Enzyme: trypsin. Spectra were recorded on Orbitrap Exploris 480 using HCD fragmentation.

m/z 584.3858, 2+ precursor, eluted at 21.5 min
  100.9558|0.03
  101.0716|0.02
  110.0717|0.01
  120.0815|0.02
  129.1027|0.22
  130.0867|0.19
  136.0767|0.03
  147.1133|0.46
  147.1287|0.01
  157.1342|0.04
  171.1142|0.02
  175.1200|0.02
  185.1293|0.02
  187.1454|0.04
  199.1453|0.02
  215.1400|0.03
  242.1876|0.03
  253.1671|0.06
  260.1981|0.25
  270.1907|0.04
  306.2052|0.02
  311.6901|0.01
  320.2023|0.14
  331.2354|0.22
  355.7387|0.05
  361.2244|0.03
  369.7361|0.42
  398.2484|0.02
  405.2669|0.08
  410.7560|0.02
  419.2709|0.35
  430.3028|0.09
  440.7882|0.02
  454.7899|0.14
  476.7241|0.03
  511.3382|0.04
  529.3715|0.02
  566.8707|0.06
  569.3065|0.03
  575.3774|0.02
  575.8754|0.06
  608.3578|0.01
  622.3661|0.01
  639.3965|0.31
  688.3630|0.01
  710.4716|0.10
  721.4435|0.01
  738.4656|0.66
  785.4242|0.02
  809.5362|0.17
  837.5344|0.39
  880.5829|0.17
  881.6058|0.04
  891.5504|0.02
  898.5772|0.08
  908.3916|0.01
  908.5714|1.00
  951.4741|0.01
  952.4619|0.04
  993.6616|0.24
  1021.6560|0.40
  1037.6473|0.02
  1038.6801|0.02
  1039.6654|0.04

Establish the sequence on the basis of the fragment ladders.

Neutral mass 1166.757 Da (precursor m/z 584.3858, 2+).

Series: y; read from: C-terminus; start: water plus a proton (19.018):
y1 147.1133: +128.0955 = K
y2 260.1981: +113.0848 = L/I
y3 331.2354: +71.0373 = A
y4 430.3028: +99.0674 = V
y5 529.3715: +99.0687 = V
y? 898.5772: +369.2057 = an unassigned stretch
Remaining mass between the last y ion and MH+: 269.19 = possibly L/I + R

b ions: N-terminus first, starting mass one proton (1.007):
b2 270.1907: +269.1834 = possibly L/I + R
b? 398.2484: +128.0577 = possibly Q, or A + G
b? 511.3382: +113.0898 = L/I
b? 639.3965: +128.0583 = Q
b? 738.4656: +99.0691 = V
b? 837.5344: +99.0688 = V
b? 908.5714: +71.0370 = A
b? 1021.6560: +113.0846 = L/I
Going from the last b ion to the whole peptide (MH+ minus water): 128.10 = K

Partial sequence: {269.1834}{128.0577}LQVVALK. Leu and Ile weigh the same, so both are written L.

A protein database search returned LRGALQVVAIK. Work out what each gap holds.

- LR: calculated 269.185, observed 269.1834
- GA: calculated 128.059, observed 128.0577
Peptide mass: 1166.750 Da (calculated).

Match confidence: 99%
Identified fragments: 908.5714 b9 | 738.4656 b7 | 147.1133 y1 | 369.7361 b7++ | 1021.6560 b10 | 837.5344 b8 | 419.2709 b8++ | 639.3965 b6 | 260.1981 y2 | 993.6616 a10 | 129.1027 y1-H2O | 331.2354 y3 | 130.0867 y1-NH3 | 809.5362 a8 | 320.2023 b6++ | 454.7899 b9++ | 710.4716 a7 | 430.3028 y4 | 898.5772 y9 | 575.8754 prec-NH3++ | 253.1671 b2-NH3 | 511.3382 b5 | 270.1907 b2 | 157.1342 internal AL-CO | 242.1876 y2-H2O | 361.2244 b7-NH3++ | 575.3774 prec-H2O++ | 529.3715 y5 | 101.0716 Imm-Q | 398.2484 b4 | 891.5504 b9-NH3 | 185.1293 internal AL | 199.1453 internal VV | 171.1142 internal VA | 410.7560 b8-NH3++ | 1037.6473 y10-NH3 | 721.4435 b7-NH3 | 622.3661 b6-NH3 | 311.6901 b6-NH3++